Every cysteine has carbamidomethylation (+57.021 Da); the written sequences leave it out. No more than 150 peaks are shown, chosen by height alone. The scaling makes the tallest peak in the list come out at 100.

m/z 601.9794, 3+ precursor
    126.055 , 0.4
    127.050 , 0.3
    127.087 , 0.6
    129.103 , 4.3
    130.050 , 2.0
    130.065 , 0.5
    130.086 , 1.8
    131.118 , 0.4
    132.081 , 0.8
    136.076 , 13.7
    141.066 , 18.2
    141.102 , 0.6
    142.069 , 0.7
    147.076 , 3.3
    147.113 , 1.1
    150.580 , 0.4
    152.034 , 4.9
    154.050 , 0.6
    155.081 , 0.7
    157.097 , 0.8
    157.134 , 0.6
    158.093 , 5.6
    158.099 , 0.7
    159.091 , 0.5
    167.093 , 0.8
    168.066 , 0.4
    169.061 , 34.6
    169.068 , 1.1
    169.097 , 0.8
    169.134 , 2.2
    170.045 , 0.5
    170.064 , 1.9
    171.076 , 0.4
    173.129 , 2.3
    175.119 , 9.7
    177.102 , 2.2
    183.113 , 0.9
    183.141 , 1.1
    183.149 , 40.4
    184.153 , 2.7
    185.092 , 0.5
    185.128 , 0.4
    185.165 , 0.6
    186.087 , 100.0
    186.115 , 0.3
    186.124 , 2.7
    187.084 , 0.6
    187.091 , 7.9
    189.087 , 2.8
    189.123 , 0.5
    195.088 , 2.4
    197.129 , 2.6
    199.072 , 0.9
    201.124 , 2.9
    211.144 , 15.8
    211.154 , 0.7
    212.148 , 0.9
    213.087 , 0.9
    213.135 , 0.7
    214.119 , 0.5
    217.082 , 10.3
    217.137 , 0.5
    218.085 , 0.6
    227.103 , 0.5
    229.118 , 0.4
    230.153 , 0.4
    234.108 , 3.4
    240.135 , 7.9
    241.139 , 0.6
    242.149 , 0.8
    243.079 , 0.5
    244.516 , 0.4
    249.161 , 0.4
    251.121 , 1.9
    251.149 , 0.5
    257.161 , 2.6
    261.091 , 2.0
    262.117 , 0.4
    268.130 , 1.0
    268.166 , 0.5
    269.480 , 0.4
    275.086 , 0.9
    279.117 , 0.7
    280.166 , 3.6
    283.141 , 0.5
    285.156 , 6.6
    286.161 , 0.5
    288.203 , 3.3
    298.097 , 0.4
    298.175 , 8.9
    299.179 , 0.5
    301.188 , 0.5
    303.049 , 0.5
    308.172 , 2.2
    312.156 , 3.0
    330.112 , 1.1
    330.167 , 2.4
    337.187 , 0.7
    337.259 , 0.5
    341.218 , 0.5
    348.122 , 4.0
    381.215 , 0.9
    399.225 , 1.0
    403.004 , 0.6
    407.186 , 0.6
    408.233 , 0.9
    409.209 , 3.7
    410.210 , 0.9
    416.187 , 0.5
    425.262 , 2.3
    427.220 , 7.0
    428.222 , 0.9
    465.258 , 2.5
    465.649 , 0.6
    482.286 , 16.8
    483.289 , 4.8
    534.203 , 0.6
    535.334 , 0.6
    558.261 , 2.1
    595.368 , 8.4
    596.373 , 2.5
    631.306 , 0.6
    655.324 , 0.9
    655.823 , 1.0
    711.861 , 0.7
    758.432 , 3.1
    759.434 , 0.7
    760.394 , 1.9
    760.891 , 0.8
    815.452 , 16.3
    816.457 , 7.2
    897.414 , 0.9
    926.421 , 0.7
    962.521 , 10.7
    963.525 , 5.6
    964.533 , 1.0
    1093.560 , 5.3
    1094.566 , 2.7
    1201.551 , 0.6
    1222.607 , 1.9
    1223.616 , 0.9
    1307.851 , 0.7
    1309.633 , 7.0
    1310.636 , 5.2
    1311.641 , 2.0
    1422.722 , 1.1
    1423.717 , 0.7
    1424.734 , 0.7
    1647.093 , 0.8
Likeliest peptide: ANVPLSEMFGYIGHLR - 99%
Calculated monoisotopic mass: 1802.9138 Da; Error: +1.4 ppm; Intensity explained: 81%; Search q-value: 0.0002; Organism: Vibrio anguillarum; Precursor neutral mass: 1802.916 Da
Ions assigned: 175.119 y1, 288.203 y2, 425.262 y3, 213.135 y3²⁺, 482.286 y4, 595.368 y5, 758.432 y6, 815.452 y7, 408.233 y7²⁺, 962.521 y8, 1093.560 y9, 1222.607 y10, 1309.633 y11, 655.324 y11²⁺, 1422.722 y12, 711.861 y12²⁺, 760.394 y13²⁺, 186.087 b2, 285.156 b3, 465.258 y4-NH3, 169.061 b2-NH3, 268.130 b3-NH3, 158.093 a2, 257.161 a3, 167.093 int(GH-CO), 169.134 int(VP-CO), 173.129 int(LS-CO), 183.113 int(LS-H2O), 183.149 int(PL-CO), 186.124 int(NV-CO), 189.087 int(SE-CO), 195.088 int(GH), 197.129 int(VP), 199.072 int(SE-H2O), 201.124 int(LS), 211.144 int(PL), 214.119 int(NV), 217.082 int(SE), 243.079 int(EM-H2O), 251.121 int(MF-CO), 251.149 int(HL), 261.091 int(EM), 279.117 int(MF), 280.166 int(PLS-H2O), 298.175 int(PLS), 308.172 int(IGH), 312.156 int(LSE-H2O), 330.112 int(SEM-H2O), 330.167 int(LSE), 348.122 int(SEM), 427.220 int(PLSE), 558.261 int(PLSEM), 136.076 Imm-Y, 184.153 int(PL-CO) 13C, 212.148 int(PL) 13C, 218.085 int(SE) 13C, 286.161 b3 13C, 299.179 int(PLS) 13C, 428.222 int(PLSE) 13C, 483.289 y4 13C, 596.373 y5 13C, 655.823 y11²⁺ 13C, 759.434 y6 13C, 760.891 y13²⁺ 13C, 816.457 y7 13C, 963.525 y8 13C, 964.533 y8 13C2, 1094.566 y9 13C, 1223.616 y10 13C, 1310.636 y11 13C, 1311.641 y11 13C2, 1423.717 y12 13C

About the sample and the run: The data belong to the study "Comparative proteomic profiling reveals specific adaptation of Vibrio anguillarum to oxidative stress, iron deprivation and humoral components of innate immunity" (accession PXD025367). The sample comes from Vibrio anguillarum. Peptides were produced with trypsin as the protease. Which instrument and fragmentation? Q Exactive and HCD.